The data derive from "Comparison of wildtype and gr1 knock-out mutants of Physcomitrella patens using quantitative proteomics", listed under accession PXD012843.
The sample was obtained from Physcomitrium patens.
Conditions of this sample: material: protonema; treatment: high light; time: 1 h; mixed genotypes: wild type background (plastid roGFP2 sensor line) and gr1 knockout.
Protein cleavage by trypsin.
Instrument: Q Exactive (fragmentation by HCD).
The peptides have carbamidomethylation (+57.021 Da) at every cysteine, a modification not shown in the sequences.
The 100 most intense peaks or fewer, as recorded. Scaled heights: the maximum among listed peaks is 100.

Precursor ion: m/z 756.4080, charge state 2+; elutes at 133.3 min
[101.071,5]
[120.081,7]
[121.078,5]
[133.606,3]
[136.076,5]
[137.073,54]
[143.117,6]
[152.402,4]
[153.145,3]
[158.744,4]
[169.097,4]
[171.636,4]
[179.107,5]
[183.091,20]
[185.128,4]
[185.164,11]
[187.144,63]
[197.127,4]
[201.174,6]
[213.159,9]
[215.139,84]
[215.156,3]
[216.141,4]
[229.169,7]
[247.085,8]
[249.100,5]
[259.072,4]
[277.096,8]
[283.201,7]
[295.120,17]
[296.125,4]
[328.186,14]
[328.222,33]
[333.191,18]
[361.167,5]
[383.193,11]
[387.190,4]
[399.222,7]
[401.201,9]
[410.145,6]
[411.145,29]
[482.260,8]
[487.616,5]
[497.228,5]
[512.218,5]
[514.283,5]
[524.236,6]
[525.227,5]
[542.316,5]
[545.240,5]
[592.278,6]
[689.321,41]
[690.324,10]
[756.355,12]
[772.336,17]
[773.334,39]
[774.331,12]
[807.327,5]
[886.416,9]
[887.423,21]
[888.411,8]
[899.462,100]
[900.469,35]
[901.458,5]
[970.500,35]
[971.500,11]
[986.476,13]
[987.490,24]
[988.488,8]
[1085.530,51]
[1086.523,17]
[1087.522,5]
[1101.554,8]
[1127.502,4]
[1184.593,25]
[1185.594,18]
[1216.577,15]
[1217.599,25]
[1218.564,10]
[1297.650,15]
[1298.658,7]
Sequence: TIIVDAPLPGSDTGR (prob. 99%)
Molecular formula: C65H110N18O23 | Calculated mass: 1510.7991 Da | Intensity explained: 53% | Cleavages seen: 8 of 14 | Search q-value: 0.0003 | Order not fixed by the main ion series: T1-I2, P7-L8, G10-D12, T13-R15
Fragment annotation: 333.19 [y_3], 592.28 [y_6], 689.32 [y_7], 899.46 [y_9], 970.50 [y_10], 1085.53 [y_11], 1184.59 [y_12], 1297.65 [y_13], 215.14 [b_2], 328.22 [b_3], 542.32 [b_5], 197.13 [b_2-H2O], 187.14 [a_2], 169.10 [int. AP], 185.16 [int. IV-CO], 213.16 [int. IV], 328.19 [int. IVD], 383.19 [int. VDAP], 399.22 [int. IVDA], 216.14 [b_2 iso1], 690.32 [y_7 iso1], 900.47 [y_9 iso1], 971.50 [y_10 iso1], 1185.59 [y_12 iso1], 1298.66 [y_13 iso1]